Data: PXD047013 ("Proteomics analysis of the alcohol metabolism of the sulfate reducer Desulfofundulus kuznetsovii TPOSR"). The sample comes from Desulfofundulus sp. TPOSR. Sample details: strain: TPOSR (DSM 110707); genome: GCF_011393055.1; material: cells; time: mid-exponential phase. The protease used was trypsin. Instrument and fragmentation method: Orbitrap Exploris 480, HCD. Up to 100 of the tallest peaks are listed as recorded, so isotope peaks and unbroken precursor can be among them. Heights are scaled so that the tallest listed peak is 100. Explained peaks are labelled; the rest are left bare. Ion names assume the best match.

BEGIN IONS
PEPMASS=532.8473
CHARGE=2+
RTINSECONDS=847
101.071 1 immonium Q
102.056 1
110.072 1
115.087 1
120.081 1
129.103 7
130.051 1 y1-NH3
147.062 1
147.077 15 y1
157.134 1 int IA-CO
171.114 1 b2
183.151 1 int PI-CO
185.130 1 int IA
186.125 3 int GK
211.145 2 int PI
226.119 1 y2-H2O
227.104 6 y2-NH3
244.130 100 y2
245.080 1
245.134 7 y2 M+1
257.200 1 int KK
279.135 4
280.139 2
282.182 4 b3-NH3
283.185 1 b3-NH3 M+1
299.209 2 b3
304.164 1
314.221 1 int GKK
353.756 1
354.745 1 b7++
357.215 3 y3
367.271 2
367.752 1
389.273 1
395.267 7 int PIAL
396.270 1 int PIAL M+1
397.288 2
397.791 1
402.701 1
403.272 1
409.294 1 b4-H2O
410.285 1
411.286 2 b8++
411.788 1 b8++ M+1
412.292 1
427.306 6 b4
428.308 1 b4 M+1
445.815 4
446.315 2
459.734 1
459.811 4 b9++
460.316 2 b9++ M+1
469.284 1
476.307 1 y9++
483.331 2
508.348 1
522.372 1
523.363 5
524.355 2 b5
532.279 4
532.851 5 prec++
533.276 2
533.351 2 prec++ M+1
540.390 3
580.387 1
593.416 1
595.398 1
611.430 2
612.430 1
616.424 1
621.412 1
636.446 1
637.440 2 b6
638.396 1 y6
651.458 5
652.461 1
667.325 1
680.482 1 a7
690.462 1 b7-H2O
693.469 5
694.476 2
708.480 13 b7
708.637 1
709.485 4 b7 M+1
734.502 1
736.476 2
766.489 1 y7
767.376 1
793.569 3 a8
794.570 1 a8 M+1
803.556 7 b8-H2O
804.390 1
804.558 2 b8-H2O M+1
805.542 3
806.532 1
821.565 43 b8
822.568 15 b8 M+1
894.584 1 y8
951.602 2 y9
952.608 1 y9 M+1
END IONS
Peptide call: IGKKPIALPQ
Probability: 0.99
Chemical formula: C50H89N13O12; Theoretical neutral mass: 1063.6754 Da; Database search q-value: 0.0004; Observed mass: 1063.680 Da